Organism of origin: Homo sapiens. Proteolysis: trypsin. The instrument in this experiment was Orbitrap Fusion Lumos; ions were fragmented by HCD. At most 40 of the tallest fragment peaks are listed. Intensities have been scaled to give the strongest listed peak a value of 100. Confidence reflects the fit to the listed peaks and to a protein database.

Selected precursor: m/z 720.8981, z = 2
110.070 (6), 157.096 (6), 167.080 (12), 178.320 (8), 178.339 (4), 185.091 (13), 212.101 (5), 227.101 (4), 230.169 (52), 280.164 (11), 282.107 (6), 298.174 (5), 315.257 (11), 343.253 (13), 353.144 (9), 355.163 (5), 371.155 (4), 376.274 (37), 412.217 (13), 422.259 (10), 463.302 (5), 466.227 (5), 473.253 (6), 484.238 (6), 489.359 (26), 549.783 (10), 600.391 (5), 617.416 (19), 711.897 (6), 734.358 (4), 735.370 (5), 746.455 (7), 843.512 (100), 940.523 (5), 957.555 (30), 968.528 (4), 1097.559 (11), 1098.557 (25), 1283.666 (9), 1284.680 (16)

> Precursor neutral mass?
First m/z − 1.00728, then × 2: 1439.782 Da.

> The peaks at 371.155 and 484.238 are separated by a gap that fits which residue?
Spacing 113.083 -> leucine or isoleucine (L/I), residue mass 113.084.

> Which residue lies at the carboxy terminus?
The residue is lysine (K).

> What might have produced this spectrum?
ADPSLNPEQLK[+229.1629] - high

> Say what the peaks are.
157.10	internal PS-CO
167.08	internal PS-H2O
185.09	internal PS
212.10	internal NP
227.10	internal PE
230.17	whole tag
280.16	internal PSL-H2O
298.17	internal PSL
353.14	b4-H2O
355.16	internal PEQ
371.16	b4
376.27	y1
412.22	internal PSLN
422.26	y5^2+
466.23	b5-H2O
484.24	b5
489.36	y2
600.39	y3-NH3
617.42	y3
711.90	parent-H2O^2+
746.46	y4
843.51	y5
940.52	y6-NH3
957.56	y6

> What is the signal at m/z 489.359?
The ion y2 accounts for m/z 489.359: the last 2 residues (LK), charge 1+.

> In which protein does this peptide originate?
Protein kinase C and casein kinase substrate in neurons protein 2 (PACSIN2, Q9UNF0), residues 178 to 188.